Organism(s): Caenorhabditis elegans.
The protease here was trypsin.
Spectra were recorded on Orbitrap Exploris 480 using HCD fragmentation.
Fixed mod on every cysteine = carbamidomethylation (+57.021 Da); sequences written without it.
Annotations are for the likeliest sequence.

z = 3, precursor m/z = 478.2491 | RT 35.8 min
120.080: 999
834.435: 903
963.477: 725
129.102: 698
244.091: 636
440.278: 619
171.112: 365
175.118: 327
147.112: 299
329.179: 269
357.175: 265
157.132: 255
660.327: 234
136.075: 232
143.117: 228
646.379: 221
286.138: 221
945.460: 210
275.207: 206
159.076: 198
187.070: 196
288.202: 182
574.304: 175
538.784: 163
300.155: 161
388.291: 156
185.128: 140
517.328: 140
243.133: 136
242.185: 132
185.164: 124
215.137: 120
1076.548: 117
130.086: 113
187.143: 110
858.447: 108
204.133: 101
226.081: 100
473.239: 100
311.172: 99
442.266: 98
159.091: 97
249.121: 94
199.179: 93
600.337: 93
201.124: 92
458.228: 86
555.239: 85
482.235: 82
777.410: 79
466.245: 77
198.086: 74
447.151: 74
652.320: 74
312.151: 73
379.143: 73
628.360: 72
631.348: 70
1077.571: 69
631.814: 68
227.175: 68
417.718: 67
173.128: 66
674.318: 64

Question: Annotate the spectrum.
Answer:
- 129.102: y1-H2O
- 130.086: y1-NH3
- 143.117: a2
- 147.112: y1
- 157.132: int(AL-CO)
- 159.076: int(DA-CO)
- 171.112: b2
- 185.128: int(AL)
- 187.070: int(DA)
- 215.137: int(LE-CO)
- 242.185: int(LK)
- 243.133: int(LE)
- 244.091: int(GDA)
- 275.207: y2
- 286.138: b3
- 300.155: int(DAL)
- 329.179: a4
- 357.175: b4
- 388.291: y3
- 417.718: y7++
- 447.151: int(EGME)
- 473.239: y8-H2O++
- 517.328: y4
- 538.784: y9++
- 574.304: y10++
- 628.360: y5-H2O
- 631.814: y11++
- 646.379: y5
- 660.327: y12++
- 777.410: y6
- 834.435: y7
- 945.460: y8-H2O
- 963.477: y8
- 1076.548: y9

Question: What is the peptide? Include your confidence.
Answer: LGDALEGMEELKK - 0.99

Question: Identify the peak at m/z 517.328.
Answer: The peak at m/z 517.328 is assigned to y4, which represents the last 4 residues (ELKK), charge 1+.